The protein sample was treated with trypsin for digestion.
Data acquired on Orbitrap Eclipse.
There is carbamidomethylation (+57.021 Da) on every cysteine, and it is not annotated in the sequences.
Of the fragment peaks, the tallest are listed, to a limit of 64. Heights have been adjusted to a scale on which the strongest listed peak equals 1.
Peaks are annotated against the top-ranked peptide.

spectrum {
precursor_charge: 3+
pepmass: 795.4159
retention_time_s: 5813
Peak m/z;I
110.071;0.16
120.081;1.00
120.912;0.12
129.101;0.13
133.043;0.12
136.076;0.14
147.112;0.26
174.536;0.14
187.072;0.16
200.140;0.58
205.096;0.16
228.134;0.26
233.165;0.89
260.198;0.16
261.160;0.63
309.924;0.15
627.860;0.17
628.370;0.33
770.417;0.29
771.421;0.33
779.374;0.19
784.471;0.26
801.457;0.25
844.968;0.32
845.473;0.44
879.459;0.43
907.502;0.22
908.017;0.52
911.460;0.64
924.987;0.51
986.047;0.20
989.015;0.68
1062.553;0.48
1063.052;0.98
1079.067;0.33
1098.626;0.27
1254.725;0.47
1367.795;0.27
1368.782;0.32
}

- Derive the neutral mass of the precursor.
  With 1.00728 as the proton mass, (m/z − 1.00728) × 3 = 2383.226 Da.

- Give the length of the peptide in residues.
  A total of 21 residues.

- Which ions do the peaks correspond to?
  y1 +K (147.11), y2 +L (260.20), y6 (628.37), y7 +R (784.47), y11 (1254.73), y11++ (627.86), y12 +I (1367.80), y14++ +SF (801.46), y15++ +S (844.97), y16++ +C (924.99), y18++ +GA (989.02), y19++ +F (1062.55), b2 +LF (261.16), y1-H2O (129.10), a2 (233.17), FG internal (205.10), imm(F) (120.08), imm(C(cam)) (133.04), y15++ M+1 (845.47), y19++ M+1 (1063.05)

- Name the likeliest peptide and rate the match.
  LFFGACSSFITQQLRPGDVLK
Posterior probability: 90%

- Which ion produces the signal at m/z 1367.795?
  m/z 1367.795, ion y12, the last 12 residues (ITQQLRPGDVLK), charge 1+.

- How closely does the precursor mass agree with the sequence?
  The mass error is -4.2 ppm, as the calculated m/z is 795.4192.